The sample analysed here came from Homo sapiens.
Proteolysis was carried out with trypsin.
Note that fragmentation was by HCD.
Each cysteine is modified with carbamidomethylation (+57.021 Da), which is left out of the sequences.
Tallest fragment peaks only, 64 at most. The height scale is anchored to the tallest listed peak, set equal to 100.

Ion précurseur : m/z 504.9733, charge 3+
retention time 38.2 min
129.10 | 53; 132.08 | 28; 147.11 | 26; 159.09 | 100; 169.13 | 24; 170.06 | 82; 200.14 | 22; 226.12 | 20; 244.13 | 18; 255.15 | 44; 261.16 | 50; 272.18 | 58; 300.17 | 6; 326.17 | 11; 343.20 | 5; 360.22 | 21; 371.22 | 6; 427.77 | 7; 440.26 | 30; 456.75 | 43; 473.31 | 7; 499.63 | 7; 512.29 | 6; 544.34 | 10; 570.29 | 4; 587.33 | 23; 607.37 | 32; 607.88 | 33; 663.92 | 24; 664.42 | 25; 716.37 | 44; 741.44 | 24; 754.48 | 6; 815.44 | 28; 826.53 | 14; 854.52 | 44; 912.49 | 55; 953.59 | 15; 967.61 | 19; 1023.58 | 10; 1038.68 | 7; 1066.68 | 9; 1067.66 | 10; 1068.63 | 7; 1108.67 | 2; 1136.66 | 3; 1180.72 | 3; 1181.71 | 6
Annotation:
y1 +K: 147.11
y2 +N: 261.16
y3 +V: 360.22
y4 +I: 473.31
y5 +A: 544.34
y7 +PL: 754.48
y11 2+: 607.37
y12 2+ +L: 663.92
b2 +WL: 300.17
y1-H2O: 129.10
y2-NH3: 244.13
y3-NH3: 343.20
b9-NH3: 1023.58
b9-NH3 2+: 512.29
b10-NH3: 1136.66
a2: 272.18
immonium W: 159.09
y11 2+ iso1: 607.88
y12 2+ iso1: 664.42
Best match: WLGFRVPLAIVNK 99%
Formula: C74H117N19O15
Calculated mass: 1511.8977 Da
Error: +0.3 ppm
Explained intensity: 44%
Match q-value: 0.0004
Protein match: Cytoplasmic dynein 1 heavy chain 1 (DYNC1H1, Q14204)
Protein's organism: Homo sapiens
Observed mass: 1511.898 Da
Order taken from the database: G3-V6, P7-L8